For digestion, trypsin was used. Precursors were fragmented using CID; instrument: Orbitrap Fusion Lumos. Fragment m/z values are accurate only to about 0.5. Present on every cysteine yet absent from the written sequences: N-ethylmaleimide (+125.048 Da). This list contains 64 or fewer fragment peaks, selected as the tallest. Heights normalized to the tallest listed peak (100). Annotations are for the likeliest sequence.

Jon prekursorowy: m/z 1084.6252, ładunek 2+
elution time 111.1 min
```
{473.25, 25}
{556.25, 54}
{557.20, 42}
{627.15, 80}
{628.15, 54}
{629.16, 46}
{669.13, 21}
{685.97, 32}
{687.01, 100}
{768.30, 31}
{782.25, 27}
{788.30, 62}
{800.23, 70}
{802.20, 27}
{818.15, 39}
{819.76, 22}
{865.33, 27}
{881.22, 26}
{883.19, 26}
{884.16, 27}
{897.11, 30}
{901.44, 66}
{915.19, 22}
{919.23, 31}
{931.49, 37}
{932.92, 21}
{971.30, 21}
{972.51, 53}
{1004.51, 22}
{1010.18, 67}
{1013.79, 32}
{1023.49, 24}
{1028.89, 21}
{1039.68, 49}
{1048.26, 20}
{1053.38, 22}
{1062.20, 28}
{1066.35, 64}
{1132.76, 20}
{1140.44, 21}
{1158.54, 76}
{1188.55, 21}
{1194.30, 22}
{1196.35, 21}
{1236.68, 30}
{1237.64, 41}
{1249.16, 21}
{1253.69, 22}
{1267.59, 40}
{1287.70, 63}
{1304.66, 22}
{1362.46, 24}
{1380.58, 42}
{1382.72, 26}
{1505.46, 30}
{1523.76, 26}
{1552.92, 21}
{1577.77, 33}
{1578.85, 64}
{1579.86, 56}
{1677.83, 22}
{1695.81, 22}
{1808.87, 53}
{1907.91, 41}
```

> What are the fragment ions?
{"473.25": "y4", "788.30": "y7", "901.44": "y8", "972.51": "y9", "1158.54": "y11", "1287.70": "y12", "915.19": "y17^2", "971.30": "y18^2", "768.30": "b7", "1267.59": "b12", "1380.58": "b13", "1695.81": "b16", "1808.87": "b17", "1907.91": "b18", "1140.44": "y11-H2O", "1382.72": "y13-H2O", "1677.83": "b16-H2O"}

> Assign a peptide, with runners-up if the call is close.
LLIIAEDIEGEALTTLIVNK [confident, 99%]